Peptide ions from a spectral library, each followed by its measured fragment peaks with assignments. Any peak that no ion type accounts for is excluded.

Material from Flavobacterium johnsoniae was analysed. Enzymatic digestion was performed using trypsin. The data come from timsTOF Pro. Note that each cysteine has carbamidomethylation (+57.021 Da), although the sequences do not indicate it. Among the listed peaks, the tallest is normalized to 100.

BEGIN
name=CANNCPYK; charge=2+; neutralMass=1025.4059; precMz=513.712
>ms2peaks
310.176 | 7% "y_2" / 407.229 | 50% "y_3" / 443.135 | 5% "b_4-NH3" / 460.161 | 14% "b_4" / 505.196 | 7% "precursor-NH3++"
567.262 | 24% "y_4" / 602.181 | 4% "b_5-H2O" / 603.161 | 25% "b_5-NH3" / 620.189 | 11% "b_5" / 664.277 | 6% "y_5-NH3"
681.302 | 58% "y_5" / 778.316 | 28% "y_6-NH3" / 795.347 | 100% "y_6" / 863.289 | 5% "b_7-NH3" / 866.386 | 64% "y_7"
880.315 | 6% "b_7"
END
How sure: almost certain

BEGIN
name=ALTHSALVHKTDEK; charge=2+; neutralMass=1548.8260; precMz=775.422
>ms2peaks
423.237 | 3% "b_4" / 492.225 | 5% "y_4" / 510.266 | 1% "b_5" / 581.301 | 3% "b_6" / 620.326 | 4% "y_5"
694.381 | 1% "b_7" / 757.392 | 9% "y_6" / 856.451 | 3% "y_7" / 930.516 | 1% "b_9" / 969.539 | 2% "y_8"
1127.621 | 1% "y_10" / 1256.666 | 2% "b_12-H2O" / 1264.653 | 9% "y_11" / 1365.727 | 5% "y_12" / 1403.715 | 1% "b_13"
1549.833 | 100% "precursor"
END
How sure: almost certain